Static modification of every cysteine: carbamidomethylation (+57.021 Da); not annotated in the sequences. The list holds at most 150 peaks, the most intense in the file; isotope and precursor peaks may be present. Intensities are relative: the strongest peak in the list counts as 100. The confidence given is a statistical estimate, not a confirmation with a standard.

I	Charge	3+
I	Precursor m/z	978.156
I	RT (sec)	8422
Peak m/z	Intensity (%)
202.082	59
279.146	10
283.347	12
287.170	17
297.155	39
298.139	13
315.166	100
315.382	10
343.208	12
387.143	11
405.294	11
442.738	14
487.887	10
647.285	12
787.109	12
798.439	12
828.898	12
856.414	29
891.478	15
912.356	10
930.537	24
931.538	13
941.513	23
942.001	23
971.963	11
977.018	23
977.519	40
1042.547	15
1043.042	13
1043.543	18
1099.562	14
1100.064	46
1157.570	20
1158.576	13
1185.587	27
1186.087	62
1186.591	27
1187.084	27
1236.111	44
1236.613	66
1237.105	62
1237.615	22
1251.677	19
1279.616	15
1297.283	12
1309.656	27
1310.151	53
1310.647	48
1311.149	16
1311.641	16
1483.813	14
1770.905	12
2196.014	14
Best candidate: NSLFTGDNMATGQFSFQRPLFVLADR [probable]
Modifications: none; Elemental formula: C131H198N36O39S; Share of listed intensity explained: 66%; Bond coverage: 10 of 25; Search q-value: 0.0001; Order not shown by the fragments: N1-S2, G6-D7, M9-A10, T11-Q13, F14-R18, P19-F21, V22-R26
Peak assignments:
202.082	b2
287.170	y5^2
297.155	b3-H2O
298.139	b3-NH3
315.166	b3
798.439	y13^2
930.537	y8
931.538	y8 isotope
941.513	y16^2
1042.547	y18^2
1043.042	y18^2 isotope
1043.543	y18^2 2nd isotope
1099.562	y19^2
1185.587	y21^2
1186.087	y21^2 isotope
1186.591	y21^2 2nd isotope
1187.084	y21^2 3rd isotope
1236.111	y22^2
1236.613	y22^2 isotope
1237.105	y22^2 2nd isotope
1237.615	y22^2 3rd isotope
1309.656	y23^2
1310.151	y23^2 isotope
1310.647	y23^2 2nd isotope
1311.149	y23^2 3rd isotope
2196.014	b20-NH3

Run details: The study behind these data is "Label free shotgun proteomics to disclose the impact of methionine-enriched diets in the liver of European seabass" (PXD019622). The sample comes from Dicentrarchus labrax. Sample conditions: material: liver; time: 85 days of feeding. Digest: trypsin. Source instrument: Q Exactive.